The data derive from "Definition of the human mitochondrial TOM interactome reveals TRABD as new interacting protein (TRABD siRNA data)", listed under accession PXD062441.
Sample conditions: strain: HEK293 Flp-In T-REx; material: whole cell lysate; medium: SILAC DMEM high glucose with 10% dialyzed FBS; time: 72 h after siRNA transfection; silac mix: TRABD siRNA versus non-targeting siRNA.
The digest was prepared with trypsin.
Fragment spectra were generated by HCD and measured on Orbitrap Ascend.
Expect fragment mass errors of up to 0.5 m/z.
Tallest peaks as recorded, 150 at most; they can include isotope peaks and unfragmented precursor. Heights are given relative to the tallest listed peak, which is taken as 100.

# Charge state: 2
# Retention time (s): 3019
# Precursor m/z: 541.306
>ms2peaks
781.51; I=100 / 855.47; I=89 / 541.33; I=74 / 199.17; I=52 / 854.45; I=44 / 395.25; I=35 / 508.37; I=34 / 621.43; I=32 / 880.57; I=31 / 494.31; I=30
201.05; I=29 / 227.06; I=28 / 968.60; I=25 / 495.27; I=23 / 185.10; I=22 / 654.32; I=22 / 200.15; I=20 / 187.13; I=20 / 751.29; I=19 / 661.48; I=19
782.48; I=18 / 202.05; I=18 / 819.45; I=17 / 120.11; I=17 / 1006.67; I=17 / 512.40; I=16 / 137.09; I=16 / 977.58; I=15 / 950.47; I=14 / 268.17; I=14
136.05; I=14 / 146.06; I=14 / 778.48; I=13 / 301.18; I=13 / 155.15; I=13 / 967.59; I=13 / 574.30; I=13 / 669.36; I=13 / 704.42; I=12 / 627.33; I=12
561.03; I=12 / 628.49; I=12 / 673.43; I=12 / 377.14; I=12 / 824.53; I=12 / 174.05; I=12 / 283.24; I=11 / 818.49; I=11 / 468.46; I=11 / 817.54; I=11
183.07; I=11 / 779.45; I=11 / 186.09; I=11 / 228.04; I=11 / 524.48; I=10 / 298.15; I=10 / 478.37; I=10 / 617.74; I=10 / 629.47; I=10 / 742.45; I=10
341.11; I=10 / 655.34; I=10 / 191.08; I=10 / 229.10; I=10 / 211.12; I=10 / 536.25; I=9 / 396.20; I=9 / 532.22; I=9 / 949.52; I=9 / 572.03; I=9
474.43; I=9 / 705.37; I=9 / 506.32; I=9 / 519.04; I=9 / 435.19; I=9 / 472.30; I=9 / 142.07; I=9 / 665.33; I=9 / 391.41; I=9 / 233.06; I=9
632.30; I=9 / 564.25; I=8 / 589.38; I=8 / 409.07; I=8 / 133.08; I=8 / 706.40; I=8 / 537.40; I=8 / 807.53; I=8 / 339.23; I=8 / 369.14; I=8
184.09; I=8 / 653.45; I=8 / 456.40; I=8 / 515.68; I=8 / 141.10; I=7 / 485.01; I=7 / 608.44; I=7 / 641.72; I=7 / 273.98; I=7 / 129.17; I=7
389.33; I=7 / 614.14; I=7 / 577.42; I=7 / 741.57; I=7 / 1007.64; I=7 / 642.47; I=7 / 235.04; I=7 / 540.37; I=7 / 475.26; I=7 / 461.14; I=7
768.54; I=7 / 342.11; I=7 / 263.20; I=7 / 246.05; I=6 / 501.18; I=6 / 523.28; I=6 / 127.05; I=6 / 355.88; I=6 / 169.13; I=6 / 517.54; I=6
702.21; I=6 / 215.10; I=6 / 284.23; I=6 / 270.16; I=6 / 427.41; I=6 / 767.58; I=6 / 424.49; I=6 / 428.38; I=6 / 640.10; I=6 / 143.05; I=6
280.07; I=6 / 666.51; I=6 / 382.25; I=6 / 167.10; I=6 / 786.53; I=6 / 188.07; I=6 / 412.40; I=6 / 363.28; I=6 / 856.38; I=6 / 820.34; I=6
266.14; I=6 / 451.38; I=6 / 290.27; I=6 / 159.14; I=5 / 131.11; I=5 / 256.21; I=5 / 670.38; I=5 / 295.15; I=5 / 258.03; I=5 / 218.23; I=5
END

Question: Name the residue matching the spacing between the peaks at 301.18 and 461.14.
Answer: Between the peaks lies a gap of 159.96, matching cysteine (C) with carbamidomethylation, for which the residue mass is 160.03.

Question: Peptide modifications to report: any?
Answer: Yep: carbamidomethylation on C4 and a heavy SILAC label on R9.

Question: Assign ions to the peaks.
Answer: 185.10 = y1, 298.15 = y2, 395.25 = y3, 508.37 = y4, 621.43 = y5, 781.51 = y6, 391.41 = y6(2+), 880.57 = y7, 967.59 = y8, 202.05 = b2, 301.18 = b3, 461.14 = b4, 574.30 = b5, 167.10 = y1-H2O, 949.52 = y8-H2O, 669.36 = b6-H2O, 174.05 = a2, 532.22 = parent-H2O(2+), 396.20 = y3+i, 782.48 = y6+i

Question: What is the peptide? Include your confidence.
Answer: NSVC[+57.0215]IIPLR[+10.0083] [firm, 99%]

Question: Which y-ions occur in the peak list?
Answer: y1, y2, y3, y4, y5, y6, y7 and y8.